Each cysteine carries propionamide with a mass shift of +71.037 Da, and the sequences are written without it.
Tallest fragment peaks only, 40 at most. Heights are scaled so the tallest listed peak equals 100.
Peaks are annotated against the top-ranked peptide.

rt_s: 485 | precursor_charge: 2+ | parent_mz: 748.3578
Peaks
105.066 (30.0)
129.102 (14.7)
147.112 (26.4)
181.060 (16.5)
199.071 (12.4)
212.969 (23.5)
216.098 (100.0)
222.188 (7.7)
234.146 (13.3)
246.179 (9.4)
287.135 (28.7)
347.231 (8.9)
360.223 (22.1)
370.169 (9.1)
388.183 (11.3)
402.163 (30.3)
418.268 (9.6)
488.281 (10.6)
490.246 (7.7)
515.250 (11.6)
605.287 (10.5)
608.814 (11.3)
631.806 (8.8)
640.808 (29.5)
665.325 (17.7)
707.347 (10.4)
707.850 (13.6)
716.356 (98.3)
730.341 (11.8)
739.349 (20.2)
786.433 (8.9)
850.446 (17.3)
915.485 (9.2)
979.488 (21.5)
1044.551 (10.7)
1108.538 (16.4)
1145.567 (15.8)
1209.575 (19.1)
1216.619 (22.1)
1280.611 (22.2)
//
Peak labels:
147.11  y1+
246.18  y2+
360.22  y3+
488.28  y4+
850.45  y7+
979.49  y8+
490.25  y8++
1209.58  y10+
605.29  y10++
1280.61  y11+
640.81  y11++
216.10  b2+
287.14  b3+
388.18  b4+
129.10  y1-H2O+
915.49  y8-CH4SO+
1216.62  y11-CH4SO+
608.81  y11-CH4SO++
631.81  y11-H2O++
199.07  b2-NH3+
370.17  b4-H2O+
716.36  prec-CH4SO++
739.35  prec-H2O++
Proposed sequence: SQATEESM(ox)KQNVK, 99%
Mods: oxidation on M8; Elemental formula: C59H102N18O25S; Calculated monoisotopic mass: 1494.6984 Da; Mass error: +1.8 ppm; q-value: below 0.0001; From protein: NADH:ubiquinone oxidoreductase subunit V3 (NDUFV3, A0A3Q1N7L1); Residues: 291-303; Organism: Bos taurus; Order taken from the database: S1-Q2, S7-K9

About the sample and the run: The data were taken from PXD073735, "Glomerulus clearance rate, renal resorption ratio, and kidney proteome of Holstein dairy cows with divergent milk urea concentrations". Sample organism: Bos taurus. The protease used was trypsin. Data acquired on Q Exactive HF.